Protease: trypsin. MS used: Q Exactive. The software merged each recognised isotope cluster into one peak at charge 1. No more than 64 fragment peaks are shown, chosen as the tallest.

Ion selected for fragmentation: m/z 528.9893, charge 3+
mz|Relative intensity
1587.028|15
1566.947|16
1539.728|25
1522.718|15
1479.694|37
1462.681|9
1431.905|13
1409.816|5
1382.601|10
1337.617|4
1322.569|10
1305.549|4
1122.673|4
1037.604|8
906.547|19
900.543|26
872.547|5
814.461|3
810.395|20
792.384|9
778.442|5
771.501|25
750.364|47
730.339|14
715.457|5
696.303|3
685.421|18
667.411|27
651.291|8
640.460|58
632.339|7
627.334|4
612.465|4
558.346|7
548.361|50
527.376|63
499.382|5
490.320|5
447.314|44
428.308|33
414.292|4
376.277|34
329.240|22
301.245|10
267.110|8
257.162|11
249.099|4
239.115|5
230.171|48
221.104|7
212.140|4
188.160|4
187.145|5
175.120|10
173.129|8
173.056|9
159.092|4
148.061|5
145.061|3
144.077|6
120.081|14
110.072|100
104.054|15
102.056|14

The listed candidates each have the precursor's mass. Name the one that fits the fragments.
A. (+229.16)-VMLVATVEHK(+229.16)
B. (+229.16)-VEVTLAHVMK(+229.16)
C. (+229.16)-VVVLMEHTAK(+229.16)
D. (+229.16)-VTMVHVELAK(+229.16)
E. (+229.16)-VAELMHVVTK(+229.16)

(+229.16)-VVVLMEHTAK(+229.16), choice C.

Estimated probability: 0.99
Interpreted peaks: [(102.056, "E immonium"), (104.054, "M immonium"), (110.072, "H immonium"), (221.104, "int(HT-H2O)"), (230.171, "whole tag"), (239.115, "int(HT)"), (249.099, "int(EH-H2O)"), (267.110, "int(EH)"), (301.245, "a_1"), (329.240, "b_1"), (376.277, "y_1"), (428.308, "b_2"), (447.314, "y_2"), (499.382, "a_3"), (527.376, "b_3"), (548.361, "y_3"), (612.465, "a_4"), (640.460, "b_4"), (667.411, "y_4-H2O"), (685.421, "y_4"), (771.501, "b_5"), (814.461, "y_5"), (872.547, "a_6"), (900.543, "b_6"), (1037.604, "b_7")]